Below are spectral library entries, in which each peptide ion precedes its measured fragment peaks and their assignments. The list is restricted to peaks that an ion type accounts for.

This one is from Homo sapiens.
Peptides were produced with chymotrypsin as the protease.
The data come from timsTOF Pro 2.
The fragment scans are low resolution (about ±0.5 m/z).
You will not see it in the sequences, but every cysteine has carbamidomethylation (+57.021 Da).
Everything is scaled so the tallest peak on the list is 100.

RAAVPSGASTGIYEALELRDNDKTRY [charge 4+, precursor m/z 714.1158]
370.29,8 (a4)
398.28,42 (b4)
582.36,16 (b6)
583.36,7 (b6 isotope)
590.83,8 (y9^2+)
596.32,12 (y14^3+)
639.38,50 (b7)
640.38,26 (b7 isotope)
655.34,12 (y10^2+)
682.42,10 (y5)
710.41,60 (b8)
711.41,25 (b8 isotope)
711.89,9 (y11^2+)
747.40,31 (y12^2+)
779.43,11 (b9-18 or y6-17)
797.43,18 (b9)
798.43,7 (b9 isotope)
811.92,56 (y13^2+)
893.44,100 (y14^2+)
898.48,9 (b10)
949.99,19 (y15^2+)
955.49,30 (b11)
956.50,14 (b11 isotope)
978.99,59 (y16^2+)
1029.01,21 (y17^2+)
1073.02,25 (y18^2+)
ID confidence: 99%